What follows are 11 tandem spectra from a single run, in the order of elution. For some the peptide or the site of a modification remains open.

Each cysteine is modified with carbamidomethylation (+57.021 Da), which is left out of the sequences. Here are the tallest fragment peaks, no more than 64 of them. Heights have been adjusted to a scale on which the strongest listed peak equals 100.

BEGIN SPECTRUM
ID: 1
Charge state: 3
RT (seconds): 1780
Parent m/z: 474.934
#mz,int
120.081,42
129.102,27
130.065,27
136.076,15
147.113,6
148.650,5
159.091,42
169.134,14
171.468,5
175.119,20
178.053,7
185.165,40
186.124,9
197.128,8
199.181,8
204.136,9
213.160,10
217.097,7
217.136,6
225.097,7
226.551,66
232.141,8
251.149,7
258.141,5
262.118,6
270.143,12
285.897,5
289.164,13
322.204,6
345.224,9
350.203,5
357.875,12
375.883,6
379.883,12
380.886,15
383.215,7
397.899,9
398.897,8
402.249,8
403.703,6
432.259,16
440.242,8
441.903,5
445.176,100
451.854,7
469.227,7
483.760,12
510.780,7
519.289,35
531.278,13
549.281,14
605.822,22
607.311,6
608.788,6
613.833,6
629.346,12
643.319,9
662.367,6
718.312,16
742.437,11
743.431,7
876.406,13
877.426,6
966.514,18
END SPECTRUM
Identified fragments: 129.102 y1-H2O, 147.113 y1, 185.165 a2, 186.124 y2-H2O, 204.136 y2, 213.160 b2, 440.242 y8^2, 483.760 y9^2, 549.281 y10^2, 605.822 y11^2, 662.367 y12^2, 966.514 y9
Ranked matches:
* VILMSHLGRPDGK (confidence 99%)
Elemental formula: C62H107N19O17S
Order taken from the database: H6-D11

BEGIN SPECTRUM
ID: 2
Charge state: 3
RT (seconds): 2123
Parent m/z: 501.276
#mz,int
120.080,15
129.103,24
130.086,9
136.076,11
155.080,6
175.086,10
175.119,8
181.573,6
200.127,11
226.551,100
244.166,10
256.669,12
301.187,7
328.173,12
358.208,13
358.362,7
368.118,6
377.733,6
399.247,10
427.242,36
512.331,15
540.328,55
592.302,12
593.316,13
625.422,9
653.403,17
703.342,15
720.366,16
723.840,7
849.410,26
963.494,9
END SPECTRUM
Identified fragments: 120.080 immonium F, 129.103 y1-H2O, 130.086 y1-NH3, 155.080 internal GP, 244.166 y2, 301.187 y3, 328.173 b3, 358.208 y4, 399.247 a4, 427.242 b4, 512.331 a5, 540.328 b5, 592.302 y6, 653.403 b6, 703.342 y7-NH3, 720.366 y7, 849.410 y8
Ranked matches:
* GRNVIIEQSFGGPK (confidence 99%)
Elemental formula: C66H108N20O20
Order taken from the database: G1-N3, S9-F10, P13-K14

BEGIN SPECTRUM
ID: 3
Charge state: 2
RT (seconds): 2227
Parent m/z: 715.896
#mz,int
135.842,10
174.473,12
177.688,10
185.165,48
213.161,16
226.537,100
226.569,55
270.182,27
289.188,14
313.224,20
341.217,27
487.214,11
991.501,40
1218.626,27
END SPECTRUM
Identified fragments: 185.165 a2, 213.161 b2, 270.182 b3, 289.188 y3, 313.224 a4, 341.217 b4, 991.501 y11, 1218.626 y14
Ranked matches:
* VIGAVSGGVDSTVAAK (confidence 90%)
Elemental formula: C61H107N17O22
Order taken from the database: V1-I2, S6-V13, A14-K16

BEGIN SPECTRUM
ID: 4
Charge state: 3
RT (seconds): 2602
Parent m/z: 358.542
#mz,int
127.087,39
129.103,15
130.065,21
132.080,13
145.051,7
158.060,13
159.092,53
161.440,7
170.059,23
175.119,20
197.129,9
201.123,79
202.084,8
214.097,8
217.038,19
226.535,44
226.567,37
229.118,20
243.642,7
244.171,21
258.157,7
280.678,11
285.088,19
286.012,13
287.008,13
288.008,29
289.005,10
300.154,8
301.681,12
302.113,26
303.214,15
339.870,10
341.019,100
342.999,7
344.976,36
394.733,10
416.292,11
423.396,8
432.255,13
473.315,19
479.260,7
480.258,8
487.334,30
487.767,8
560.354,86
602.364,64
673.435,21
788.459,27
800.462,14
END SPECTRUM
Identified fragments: 129.103 y1-H2O, 159.092 immonium W, 258.157 a2, 280.678 y5^2, 303.214 y2, 394.733 y7^2, 416.292 y3, 473.315 y4, 479.260 y8-NH3^2, 487.767 y8^2, 560.354 y5, 673.435 y6, 788.459 y7
Ranked matches:
* VWDISGLRK (confidence 99%)
Elemental formula: C49H80N14O13
Order taken from the database: R8-K9

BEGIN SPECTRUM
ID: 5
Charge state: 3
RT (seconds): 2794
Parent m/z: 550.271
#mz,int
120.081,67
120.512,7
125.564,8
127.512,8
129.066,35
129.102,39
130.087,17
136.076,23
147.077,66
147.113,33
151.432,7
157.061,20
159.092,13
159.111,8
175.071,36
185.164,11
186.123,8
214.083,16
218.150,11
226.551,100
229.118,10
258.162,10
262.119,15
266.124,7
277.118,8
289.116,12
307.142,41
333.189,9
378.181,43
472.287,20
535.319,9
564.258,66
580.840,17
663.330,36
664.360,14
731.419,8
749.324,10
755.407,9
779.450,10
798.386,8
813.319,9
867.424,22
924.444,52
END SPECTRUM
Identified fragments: 120.081 immonium F, 129.102 y1-H2O, 130.087 y1-NH3, 147.113 y1, 159.111 y3^2, 218.150 y2, 266.124 b2, 535.319 y5, 664.360 y6
Ranked matches:
* QHVTQEDFEFAVAK (confidence 90%)
Elemental formula: C74H109N19O24
Order taken from the database: Q1-H2, V3-F8, F10-A11

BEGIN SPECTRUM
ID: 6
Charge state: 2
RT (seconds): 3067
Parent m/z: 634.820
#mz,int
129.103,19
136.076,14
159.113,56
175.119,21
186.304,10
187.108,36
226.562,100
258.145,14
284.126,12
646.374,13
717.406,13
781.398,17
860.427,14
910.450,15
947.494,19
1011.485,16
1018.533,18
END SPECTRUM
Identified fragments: 159.113 a2, 175.119 y1, 187.108 b2, 258.145 b3, 717.406 y7-CH4SO, 781.398 y7, 910.450 y8, 947.494 y9-CH4SO, 1011.485 y9, 1018.533 y10-CH4SO
Ranked matches:
* SVATEAGM(ox)FAIR (confidence 90%)
Elemental formula: C54H89N15O18S
Order taken from the database: S1-V2, A6-I11

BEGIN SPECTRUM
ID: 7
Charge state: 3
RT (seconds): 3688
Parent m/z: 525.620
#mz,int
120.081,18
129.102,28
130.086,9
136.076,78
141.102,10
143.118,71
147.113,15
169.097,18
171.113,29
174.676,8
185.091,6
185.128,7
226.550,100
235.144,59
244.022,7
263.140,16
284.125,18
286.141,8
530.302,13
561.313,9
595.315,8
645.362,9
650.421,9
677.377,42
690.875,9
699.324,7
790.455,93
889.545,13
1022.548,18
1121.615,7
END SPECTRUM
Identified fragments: 129.102 y1-H2O, 130.086 y1-NH3, 136.076 immonium Y, 143.118 a2, 147.113 y1, 171.113 b2, 284.125 internal DPA, 286.141 b3, 561.313 y10^2, 595.315 y5, 645.362 y12^2, 1022.548 y9, 1121.615 y10
Ranked matches:
* GLDPAVADKIGEYVK (confidence 90%)
Elemental formula: C71H115N17O23
Order taken from the database: G1-L2, P4-A5, A7-I10, G11-V14

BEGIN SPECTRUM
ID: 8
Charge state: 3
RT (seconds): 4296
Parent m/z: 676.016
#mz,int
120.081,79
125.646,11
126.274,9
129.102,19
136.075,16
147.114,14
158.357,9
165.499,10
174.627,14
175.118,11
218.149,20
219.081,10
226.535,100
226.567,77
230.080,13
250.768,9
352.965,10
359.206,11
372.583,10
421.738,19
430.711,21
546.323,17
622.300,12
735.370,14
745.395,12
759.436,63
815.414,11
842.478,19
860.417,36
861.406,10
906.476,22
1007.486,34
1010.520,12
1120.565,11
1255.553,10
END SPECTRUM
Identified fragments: 120.081 immonium F, 129.102 y1-H2O, 147.114 y1, 218.149 y2, 430.711 b8^2, 546.323 y6, 745.395 b7, 759.436 y9, 842.478 y10-CH4SO, 860.417 b8, 906.476 y10, 1007.486 b9, 1120.565 b10
Ranked matches:
* TPKEFAADFLM(ox)GGVSAAVAK (confidence 90%)
Elemental formula: C91H144N22O28S
Order taken from the database: T1-A7, G12-V14, S15-V18

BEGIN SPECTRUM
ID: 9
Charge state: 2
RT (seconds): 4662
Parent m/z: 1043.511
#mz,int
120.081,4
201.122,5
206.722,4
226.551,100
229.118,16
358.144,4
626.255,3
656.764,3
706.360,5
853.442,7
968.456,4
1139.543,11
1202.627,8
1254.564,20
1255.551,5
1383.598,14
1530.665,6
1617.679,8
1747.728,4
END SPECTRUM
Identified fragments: 706.360 y8, 1139.543 b12, 1202.627 y14
Ranked matches:
* GAPGMPEMLGPTGALM(ox)GAGLGGK (confidence 60%)

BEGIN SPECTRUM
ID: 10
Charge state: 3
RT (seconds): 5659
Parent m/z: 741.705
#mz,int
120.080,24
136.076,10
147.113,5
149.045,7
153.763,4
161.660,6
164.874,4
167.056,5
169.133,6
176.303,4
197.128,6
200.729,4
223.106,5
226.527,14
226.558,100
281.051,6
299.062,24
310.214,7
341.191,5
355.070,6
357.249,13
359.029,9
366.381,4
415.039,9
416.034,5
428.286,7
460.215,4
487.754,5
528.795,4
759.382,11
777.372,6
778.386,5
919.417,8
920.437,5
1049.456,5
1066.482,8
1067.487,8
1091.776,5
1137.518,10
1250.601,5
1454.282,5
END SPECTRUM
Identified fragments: 120.080 immonium F, 136.076 immonium Y, 147.113 y1, 357.249 y3, 428.286 y4, 460.215 y8^2, 759.382 y7, 777.372 b7, 919.417 y8, 1049.456 y9-NH3, 1066.482 y9, 1067.487 y9 13C, 1137.518 y10, 1250.601 y11
Ranked matches:
* EASYVNIPVIAFCDTDAPLK (confidence 90%)
Elemental formula: C100H155N23O32S
Order taken from the database: E1-I7, P8-V9, D14-D16, P18-L19

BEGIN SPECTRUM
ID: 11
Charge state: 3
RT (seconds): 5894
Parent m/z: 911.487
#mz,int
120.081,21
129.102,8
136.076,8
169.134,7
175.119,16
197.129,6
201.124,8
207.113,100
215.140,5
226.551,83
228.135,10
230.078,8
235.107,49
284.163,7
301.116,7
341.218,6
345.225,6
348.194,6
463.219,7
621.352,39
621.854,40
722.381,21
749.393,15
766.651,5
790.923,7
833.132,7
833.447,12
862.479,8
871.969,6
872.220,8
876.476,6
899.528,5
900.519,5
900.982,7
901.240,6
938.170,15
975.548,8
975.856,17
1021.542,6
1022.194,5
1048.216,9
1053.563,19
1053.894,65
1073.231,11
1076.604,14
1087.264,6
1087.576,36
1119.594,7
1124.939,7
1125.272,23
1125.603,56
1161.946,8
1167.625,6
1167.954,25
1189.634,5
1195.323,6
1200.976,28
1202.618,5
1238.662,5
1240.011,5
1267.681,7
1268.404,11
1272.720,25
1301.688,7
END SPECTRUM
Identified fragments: 120.081 immonium F, 175.119 y1, 749.393 y7, 862.479 y8, 975.548 y9, 1053.563 b11-NH3, 1076.604 y10, 1167.625 b12-H2O, 1238.662 b13-H2O, 1272.720 y12
Ranked matches:
* GTGKWTAIAALDAGM(ox)PVTLIGEAVFAR (confidence 60%)

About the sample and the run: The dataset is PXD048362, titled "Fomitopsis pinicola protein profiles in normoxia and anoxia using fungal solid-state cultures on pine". The specimen is from Fomitopsis pinicola. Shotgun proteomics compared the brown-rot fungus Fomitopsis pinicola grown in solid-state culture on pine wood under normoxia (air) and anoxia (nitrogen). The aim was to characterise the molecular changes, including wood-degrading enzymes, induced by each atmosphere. The proteins were cleaved with trypsin. Spectra from Orbitrap Exploris 480.